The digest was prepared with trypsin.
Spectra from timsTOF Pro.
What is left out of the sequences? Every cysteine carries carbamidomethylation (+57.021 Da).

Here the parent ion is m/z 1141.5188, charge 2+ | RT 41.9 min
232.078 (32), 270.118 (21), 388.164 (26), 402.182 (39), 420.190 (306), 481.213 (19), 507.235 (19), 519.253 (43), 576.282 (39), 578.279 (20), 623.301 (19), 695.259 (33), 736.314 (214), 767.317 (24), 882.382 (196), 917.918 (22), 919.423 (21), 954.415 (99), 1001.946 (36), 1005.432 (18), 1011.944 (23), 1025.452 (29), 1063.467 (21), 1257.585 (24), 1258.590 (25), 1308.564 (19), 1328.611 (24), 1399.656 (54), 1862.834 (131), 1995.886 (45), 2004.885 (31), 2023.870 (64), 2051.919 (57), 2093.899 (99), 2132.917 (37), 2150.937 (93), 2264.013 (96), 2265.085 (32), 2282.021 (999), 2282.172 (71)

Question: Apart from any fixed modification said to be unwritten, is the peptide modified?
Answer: No, none.

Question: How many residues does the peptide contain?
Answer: It has 22 residues.

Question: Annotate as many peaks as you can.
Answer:
prec: 2282.021
y4: 420.190
y7: 736.314
b17^2: 882.382
b18: 1862.834
y9: 954.415
b20: 2093.899
b21: 2150.937
b14: 1399.656
y5: 519.253
y6: 576.282
y4-H2O: 402.182
b21-H2O: 2132.917
b19-H2O: 2004.885
y10: 1025.452
internal-GVCA: 388.164
b12+i: 1258.590
b12: 1257.585
b13: 1328.611
b19^2: 1011.944
y20^2: 1063.467

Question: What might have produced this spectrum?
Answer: VGLSAYHDEGDIAAFCGVCAGL
Probability: 0.99
Other contenders: none in contention

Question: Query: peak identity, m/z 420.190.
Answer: The ion y4 accounts for m/z 420.190: the last 4 residues (CAGL), charge 1+.

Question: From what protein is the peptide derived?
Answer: Cysteine desulfhydrase/selenocysteine lyase (CCNA_02979, A0A0H3CDL2), residues 373 to 394.

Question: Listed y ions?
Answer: y4, y5, y6, y7, y9, y10 and y20.

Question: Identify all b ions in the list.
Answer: b12, b13, b14, b17, b18, b19, b20 and b21.